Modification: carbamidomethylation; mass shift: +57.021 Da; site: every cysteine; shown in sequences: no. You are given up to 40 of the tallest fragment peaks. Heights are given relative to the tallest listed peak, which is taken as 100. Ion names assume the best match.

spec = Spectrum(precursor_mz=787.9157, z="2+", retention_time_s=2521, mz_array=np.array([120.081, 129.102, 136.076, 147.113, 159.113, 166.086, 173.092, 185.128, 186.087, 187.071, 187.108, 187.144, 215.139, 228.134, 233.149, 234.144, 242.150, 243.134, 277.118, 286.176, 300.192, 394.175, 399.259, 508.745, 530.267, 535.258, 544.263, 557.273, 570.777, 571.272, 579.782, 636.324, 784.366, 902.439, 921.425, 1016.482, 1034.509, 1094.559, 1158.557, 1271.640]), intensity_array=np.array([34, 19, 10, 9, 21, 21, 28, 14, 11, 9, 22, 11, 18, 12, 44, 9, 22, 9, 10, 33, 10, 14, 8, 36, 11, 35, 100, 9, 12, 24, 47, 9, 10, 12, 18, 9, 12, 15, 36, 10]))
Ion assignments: 129.102 (y1-H2O), 136.076 (immonium Y), 147.113 (y1), 159.113 (a2), 187.108 (b2), 234.144 (y2), 300.192 (b3), 394.175 (y3), 784.366 (y6), 921.425 (y7), 1034.509 (y8)
Top candidate: SVIQLLHNLYCSK
Chance of being right: 90%
Other possibilities: none
Modified residues: only the fixed ones; Formula: C70H115N19O20S; Calculated monoisotopic mass: 1573.8286 Da; Mass error: -7.5 ppm; Share of listed intensity explained: 19%; Bonds covered: 8 of 12; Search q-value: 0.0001
Probable second peptide in the scan: EM[Oxidation]RPSATLNAALATL, 2+, precursor 787.91. Ions: 233.149 (y2), 902.439 (b8), 1016.482 (b9), 1158.557 (b11), 1271.640 (b12)

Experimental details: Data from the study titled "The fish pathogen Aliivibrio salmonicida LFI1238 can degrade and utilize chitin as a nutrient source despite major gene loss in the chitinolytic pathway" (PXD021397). The origin of the sample is Aliivibrio salmonicida LFI1238. The sample: strain: LFI1238; medium: minimal medium with 1% beta-chitin as sole carbon source; time: mid-exponential phase. Peptides were generated by digestion with trypsin. The fragmentation method was HCD, and the measurements were made on Q Exactive.